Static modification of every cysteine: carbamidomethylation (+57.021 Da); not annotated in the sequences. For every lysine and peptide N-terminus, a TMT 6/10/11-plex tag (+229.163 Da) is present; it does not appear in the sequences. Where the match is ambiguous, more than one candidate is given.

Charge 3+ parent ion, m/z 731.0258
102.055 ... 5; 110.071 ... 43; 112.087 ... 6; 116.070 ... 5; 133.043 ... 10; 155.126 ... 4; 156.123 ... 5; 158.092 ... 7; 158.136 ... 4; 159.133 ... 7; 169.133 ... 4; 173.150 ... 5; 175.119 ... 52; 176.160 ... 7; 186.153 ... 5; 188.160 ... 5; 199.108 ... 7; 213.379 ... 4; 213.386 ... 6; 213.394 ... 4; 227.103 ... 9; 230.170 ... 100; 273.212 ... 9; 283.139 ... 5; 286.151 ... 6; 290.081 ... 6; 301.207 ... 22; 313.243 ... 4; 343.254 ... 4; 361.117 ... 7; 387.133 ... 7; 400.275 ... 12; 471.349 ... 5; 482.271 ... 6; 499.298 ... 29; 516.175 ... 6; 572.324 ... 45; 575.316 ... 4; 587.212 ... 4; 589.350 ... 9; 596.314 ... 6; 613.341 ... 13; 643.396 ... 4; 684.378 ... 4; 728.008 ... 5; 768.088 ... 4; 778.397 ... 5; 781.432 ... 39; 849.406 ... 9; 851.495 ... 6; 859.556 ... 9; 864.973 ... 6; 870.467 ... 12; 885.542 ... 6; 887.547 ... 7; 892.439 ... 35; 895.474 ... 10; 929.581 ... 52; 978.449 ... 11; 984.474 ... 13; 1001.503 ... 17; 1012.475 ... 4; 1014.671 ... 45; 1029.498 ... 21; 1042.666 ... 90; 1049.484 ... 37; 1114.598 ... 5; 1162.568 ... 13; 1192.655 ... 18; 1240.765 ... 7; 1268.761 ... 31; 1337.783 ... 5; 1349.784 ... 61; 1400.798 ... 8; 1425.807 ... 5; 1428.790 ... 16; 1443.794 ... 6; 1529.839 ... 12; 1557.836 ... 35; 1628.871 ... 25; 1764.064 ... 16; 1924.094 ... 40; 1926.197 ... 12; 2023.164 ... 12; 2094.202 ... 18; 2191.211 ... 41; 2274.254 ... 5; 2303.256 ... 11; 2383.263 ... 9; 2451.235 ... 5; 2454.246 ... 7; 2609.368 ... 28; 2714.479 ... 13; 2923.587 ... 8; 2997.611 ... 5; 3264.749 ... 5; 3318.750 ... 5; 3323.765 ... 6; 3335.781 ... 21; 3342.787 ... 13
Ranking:
1. LSCTSNHLAECQAAMLR [0.99]
PTMs: only the fixed ones; Monoisotopic mass: 2190.0547 Da; Mass error: +0.4 ppm; Share of listed intensity explained: 25%; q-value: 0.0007; Residues the ladder does not order: S2-S5, C11-L16
Identified fragments: 102.055 Imm-E, 110.071 Imm-H, 112.087 Imm-R-17, 133.043 Imm-C(cam), 158.092 y1-17, 175.119 y1, 230.170 intact tag, 343.254 b1, 778.397 b5, 849.406 y7, 892.439 b6, 978.449 y8, 1001.503 a7, 1012.475 b7-17, 1029.498 b7, 1049.484 y9, 1162.568 y10

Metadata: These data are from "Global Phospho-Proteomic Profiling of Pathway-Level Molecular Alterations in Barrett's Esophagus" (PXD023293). Sample organism: Homo sapiens. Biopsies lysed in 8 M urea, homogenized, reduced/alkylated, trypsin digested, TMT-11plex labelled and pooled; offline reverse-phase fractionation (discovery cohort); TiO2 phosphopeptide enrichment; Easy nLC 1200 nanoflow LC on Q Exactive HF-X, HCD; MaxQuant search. Sample details: material: esophageal biopsy; multiplexed: Barrett's esophagus, paired adjacent normal and non-Barrett's control biopsies. Peptides were produced with trypsin as the protease. Instrument of acquisition: Q Exactive HF-X. Fragments with a clear isotope pattern were recalculated as singly charged ions.